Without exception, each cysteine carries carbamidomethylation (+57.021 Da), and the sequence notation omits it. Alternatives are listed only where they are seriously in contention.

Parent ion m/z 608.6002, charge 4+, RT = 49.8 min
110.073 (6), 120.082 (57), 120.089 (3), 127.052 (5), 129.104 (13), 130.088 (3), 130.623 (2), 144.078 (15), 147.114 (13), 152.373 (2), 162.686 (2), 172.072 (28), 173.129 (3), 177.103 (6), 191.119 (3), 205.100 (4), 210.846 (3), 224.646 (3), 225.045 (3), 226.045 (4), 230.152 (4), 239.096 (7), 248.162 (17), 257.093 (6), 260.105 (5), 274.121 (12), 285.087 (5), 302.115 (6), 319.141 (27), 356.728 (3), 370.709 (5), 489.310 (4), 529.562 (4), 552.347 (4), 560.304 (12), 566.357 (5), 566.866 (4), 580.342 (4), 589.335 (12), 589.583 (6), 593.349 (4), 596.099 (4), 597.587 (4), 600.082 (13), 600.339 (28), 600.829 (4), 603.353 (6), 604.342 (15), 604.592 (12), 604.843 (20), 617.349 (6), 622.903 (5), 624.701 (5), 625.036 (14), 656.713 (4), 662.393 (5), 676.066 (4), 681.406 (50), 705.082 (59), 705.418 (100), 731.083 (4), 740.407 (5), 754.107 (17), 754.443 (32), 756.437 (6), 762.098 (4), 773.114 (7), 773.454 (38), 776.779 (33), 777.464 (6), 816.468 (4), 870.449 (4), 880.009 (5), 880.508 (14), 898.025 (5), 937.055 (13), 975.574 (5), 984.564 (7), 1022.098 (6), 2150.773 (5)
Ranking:
* NGFAGLIKLRELHLEHNQLTK (0.99)
Calculated monoisotopic mass: 2430.3496 Da
Explained intensity: 66%
Source protein: Leucine-rich repeat transmembrane neuronal protein 2 (LRRTM2, O43300)
Order not fixed by the main ion series: K8-L12, H13-E15, Q18-L19
Peak annotations: [(147.114, "y1"), (248.162, "y2"), (489.310, "y4"), (603.353, "y5"), (740.407, "y6"), (370.709, "y6++"), (560.304, "y9++"), (880.009, "y14++"), (624.701, "y15+++"), (662.393, "y16+++"), (681.406, "y17+++"), (705.082, "y18+++"), (754.107, "y19+++"), (773.114, "y20+++"), (172.072, "b2"), (319.141, "b3"), (129.104, "y1-H2O"), (130.088, "y1-NH3"), (230.152, "y2-H2O"), (984.564, "y16-NH3++"), (302.115, "b3-NH3"), (773.454, "b14-NH3++"), (144.078, "a2"), (604.342, "parent-NH3++++"), (177.103, "int GF-CO"), (205.100, "int GF"), (110.073, "immonium H"), (120.082, "immonium F"), (604.592, "parent-NH3++++ isotope"), (604.843, "parent-NH3++++ 2nd isotope"), (705.418, "y18+++ isotope"), (754.443, "y19+++ isotope")]

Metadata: The sample analysed here came from Homo sapiens. Peptides were produced with trypsin as the protease. The peptide ions were fragmented by HCD.